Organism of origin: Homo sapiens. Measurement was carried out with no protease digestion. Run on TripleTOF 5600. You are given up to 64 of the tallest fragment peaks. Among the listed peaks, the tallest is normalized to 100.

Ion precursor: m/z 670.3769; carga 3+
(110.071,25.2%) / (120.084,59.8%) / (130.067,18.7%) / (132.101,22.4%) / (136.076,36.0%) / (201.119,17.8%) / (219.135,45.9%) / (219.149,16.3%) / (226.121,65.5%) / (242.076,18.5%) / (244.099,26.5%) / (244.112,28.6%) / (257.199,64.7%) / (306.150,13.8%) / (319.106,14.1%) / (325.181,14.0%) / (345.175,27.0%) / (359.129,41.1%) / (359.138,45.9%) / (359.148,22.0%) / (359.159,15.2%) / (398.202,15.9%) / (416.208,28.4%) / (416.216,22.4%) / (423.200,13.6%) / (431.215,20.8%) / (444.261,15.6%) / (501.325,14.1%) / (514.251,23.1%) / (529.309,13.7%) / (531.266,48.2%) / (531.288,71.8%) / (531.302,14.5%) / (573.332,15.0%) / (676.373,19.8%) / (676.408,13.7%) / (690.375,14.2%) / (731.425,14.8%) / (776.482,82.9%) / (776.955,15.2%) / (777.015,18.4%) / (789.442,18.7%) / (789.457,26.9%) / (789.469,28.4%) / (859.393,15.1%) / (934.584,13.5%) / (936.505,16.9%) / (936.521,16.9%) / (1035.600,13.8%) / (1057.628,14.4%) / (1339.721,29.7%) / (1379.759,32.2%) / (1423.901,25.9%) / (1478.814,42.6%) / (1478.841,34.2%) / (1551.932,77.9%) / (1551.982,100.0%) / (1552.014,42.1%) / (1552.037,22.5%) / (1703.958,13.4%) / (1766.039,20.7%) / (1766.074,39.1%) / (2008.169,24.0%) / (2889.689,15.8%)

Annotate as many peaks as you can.
132.101: y1 +L, 219.135: y2 +S, 531.288: y5 +PQS, 345.175: b3 +SEK, 416.216: b4 +A, 529.309: b5 +I, 676.373: b6 +F, 789.457: b7 +L, 936.521: b8 +F, 1035.600: b9 +V, 1379.759: b12 +DKT, 690.375: b12^2, 1478.814: b13 +V, 1703.958: b15 +PQ, 201.119: y2-H2O, 514.251: y5-NH3, 398.202: b4-H2O, 731.425: b13-NH3^2

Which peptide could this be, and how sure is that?
SEKAIFLFVDKTVPQSSL (high, 99%)